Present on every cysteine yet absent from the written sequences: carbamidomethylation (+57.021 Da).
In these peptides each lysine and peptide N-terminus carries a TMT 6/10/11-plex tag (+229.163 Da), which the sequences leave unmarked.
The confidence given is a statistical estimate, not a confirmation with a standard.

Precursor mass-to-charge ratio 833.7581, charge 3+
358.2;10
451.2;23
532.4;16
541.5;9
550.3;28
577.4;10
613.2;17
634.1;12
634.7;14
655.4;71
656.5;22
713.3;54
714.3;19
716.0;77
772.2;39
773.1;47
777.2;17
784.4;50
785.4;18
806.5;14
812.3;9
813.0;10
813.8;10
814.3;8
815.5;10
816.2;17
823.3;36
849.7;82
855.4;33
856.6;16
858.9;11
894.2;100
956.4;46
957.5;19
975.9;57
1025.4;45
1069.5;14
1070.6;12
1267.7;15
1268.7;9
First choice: QPTVPESLADYITAAYVEM[Oxidation]R
Confidence: high, 99%
Could also be: none
Mods: oxidation on M19 | Monoisotopic mass: 2498.2566 Da | Precursor mass error: -1.6 ppm | Explained intensity: 81% | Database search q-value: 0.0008 | Protein match: DNA replication licensing factor MCM7 (Mcm7, Q61881) | Location: 570-589 | Protein's organism: Mus musculus | Observed mass: 2498.252 Da
Ions assigned:
358.2  b(1)
451.2  y(3)
541.5  b(8)++
550.3  y(4)
634.7  b(10)++
655.4  b(4)
656.5  b(4) iso1
713.3  y(5)
714.3  y(5) iso1
716.0  b(11)++
772.2  b(12)++
784.4  y(6)
785.4  y(6) iso1
823.3  b(13)++
849.7  b(14)-H2O++
855.4  y(7)
858.9  b(14)++
894.2  b(15)++
956.4  y(8)
957.5  y(8) iso1
975.9  b(16)++
1025.4  b(17)++
1069.5  y(9)
1070.6  y(9) iso1
1267.7  b(10)
1268.7  b(10) iso1

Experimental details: This one is from Mus musculus. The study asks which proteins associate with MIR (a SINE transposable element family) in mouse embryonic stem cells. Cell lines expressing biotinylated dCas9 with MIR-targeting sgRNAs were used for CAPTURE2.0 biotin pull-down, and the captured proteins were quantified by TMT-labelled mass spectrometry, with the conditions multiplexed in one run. Sample conditions: strain: embryonic stem cells; material: cells; extract: CAPTURE2.0 biotin pull-down (biotinylated dCas9 with MIR-targeting sgRNAs). Enzyme used for proteolysis: trypsin. Fragmentation by CID; spectra measured on Orbitrap Eclipse. Fragment masses are of low resolution, good to about 0.5 m/z.